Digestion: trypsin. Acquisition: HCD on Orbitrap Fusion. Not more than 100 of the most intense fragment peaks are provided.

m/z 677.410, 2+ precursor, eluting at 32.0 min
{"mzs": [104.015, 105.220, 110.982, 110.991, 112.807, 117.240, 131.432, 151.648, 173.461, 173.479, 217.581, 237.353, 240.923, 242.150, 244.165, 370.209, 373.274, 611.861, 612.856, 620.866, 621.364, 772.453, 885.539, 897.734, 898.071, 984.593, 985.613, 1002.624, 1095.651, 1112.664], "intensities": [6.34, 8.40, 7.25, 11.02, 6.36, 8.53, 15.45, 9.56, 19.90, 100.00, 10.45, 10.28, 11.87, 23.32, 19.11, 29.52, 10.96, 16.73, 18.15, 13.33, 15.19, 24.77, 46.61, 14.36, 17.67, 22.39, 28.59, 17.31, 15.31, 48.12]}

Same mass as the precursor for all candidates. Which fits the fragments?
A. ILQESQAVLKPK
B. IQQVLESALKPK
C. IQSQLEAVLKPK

B, i.e. IQQVLESALKPK. Match counts for b and y ions: 2 for A, 7 for B and 4 for C.

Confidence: 99%
Peak labels: b2 at 242.15 | y2 at 244.17 | b3 at 370.21 | y11-H2O^2 at 611.86 | y11^2 at 620.87 | y11^2 M+1 at 621.36 | y7 at 772.45 | y8 at 885.54 | y10-NH3 at 1095.65 | y10 at 1112.66